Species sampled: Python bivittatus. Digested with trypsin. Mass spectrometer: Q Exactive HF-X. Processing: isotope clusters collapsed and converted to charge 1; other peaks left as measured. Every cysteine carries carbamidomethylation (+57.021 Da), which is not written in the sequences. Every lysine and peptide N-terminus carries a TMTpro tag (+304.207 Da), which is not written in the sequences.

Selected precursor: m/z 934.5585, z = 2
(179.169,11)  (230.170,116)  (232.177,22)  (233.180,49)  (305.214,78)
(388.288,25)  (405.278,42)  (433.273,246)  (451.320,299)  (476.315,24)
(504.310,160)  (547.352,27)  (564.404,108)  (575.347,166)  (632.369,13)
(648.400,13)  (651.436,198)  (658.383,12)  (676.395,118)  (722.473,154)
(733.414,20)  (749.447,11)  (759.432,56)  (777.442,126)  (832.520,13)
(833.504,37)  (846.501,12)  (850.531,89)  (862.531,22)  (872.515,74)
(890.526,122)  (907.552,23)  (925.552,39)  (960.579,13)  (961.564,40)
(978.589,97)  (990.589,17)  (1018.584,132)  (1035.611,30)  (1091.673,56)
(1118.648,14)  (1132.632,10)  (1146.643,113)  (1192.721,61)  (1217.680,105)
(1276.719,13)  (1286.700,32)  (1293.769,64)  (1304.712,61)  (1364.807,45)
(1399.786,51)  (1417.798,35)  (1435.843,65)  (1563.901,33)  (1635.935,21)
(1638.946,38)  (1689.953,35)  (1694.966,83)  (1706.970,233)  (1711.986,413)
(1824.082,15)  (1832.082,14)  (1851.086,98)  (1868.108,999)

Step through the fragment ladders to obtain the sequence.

For the precursor at m/z 934.5585 in charge state 2+, the neutral mass is 1867.102 Da.

y ions in order from the C-terminus, measured from water plus a proton (19.018):
y1 451.320: +432.302 = K(+304.21)
y2 564.404: +113.084 = L/I
y3 651.436: +87.032 = S
y4 722.473: +71.037 = A
y5 850.531: +128.058 = Q
y6 978.589: +128.058 = Q
y7 1091.673: +113.084 = L/I
y8 1192.721: +101.048 = T
y9 1293.769: +101.048 = T
y10 1364.807: +71.038 = A
y11 1435.843: +71.036 = A
From the end of the y ladder to the whole peptide (MH+): 432.27 = Q with the terminal +304.21

We read the b series from the N-terminus, starting from a proton (1.007):
b1 433.273: +432.266 = Q with the terminal +304.21
b2 504.310: +71.037 = A
b3 575.347: +71.037 = A
b4 676.395: +101.048 = T
b5 777.442: +101.047 = T
b6 890.526: +113.084 = L/I
b7 1018.584: +128.058 = Q
b8 1146.643: +128.059 = Q
b9 1217.680: +71.037 = A
b10 1304.712: +87.032 = S
b11 1417.798: +113.086 = L/I
Subtract the last b ion from the whole peptide (MH+, less water): 432.30 = K(+304.21)

The spectrum is assigned to QAATTLQQASLK, calculated mass 1867.102 Da. The mass differences alone cannot distinguish L from I.

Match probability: 99%
Peak labels:
- cleaved tag, 305.214
- a1, 405.278
- b1, 433.273
- y1, 451.320
- a2, 476.315
- b2, 504.310
- a3, 547.352
- y2, 564.404
- b3, 575.347
- a4, 648.400
- y3, 651.436
- b4-18, 658.383
- b4, 676.395
- y4, 722.473
- a5, 749.447
- b5-18, 759.432
- b5, 777.442
- y5-18, 832.520
- y5-17, 833.504
- y5, 850.531
- a6, 862.531
- b6-18, 872.515
- b6, 890.526
- prec-18^2, 925.552
- y6-18, 960.579
- y6-17, 961.564
- y6, 978.589
- a7, 990.589
- b7, 1018.584
- y7, 1091.673
- a8, 1118.648
- b8, 1146.643
- y8, 1192.721
- b9, 1217.680
- a10, 1276.719
- b10-18, 1286.700
- y9, 1293.769
- b10, 1304.712
- y10, 1364.807
- b11-18, 1399.786
- b11, 1417.798
- y11, 1435.843
- prec, 1868.108